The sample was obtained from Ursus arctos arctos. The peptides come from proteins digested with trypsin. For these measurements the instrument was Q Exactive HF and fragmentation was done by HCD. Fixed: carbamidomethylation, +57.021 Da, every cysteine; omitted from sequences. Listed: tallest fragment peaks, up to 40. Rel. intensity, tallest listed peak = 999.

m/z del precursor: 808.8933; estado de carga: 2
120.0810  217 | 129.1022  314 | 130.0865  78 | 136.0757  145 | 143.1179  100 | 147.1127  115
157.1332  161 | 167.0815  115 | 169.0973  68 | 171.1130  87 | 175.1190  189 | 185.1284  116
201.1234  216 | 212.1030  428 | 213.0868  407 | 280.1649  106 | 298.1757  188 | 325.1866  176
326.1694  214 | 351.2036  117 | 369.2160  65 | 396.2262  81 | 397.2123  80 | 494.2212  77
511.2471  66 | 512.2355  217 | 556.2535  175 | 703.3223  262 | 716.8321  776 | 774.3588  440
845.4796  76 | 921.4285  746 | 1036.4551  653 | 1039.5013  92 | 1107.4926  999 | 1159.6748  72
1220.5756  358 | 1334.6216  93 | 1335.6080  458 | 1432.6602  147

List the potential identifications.
IAPN(+0.98)LADFAFSMYR
Confidence in the match: confident, 98%

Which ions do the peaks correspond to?
- Imm-F, 120.0810
- Imm-Y, 136.0757
- a2, 157.1332
- internal AP, 169.0973
- y1, 175.1190
- b2, 185.1284
- internal PN(+0.98), 213.0868
- internal PN(+0.98)L, 326.1694
- a4, 369.2160
- b4, 397.2123
- internal PN(+0.98)LAD, 512.2355
- y4, 556.2535
- y5, 703.3223
- y12(2+), 716.8321
- y6, 774.3588
- y7, 921.4285
- y8, 1036.4551
- y9, 1107.4926
- y10, 1220.5756
- y11, 1335.6080
- y12, 1432.6602

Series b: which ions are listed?
b2 and b4.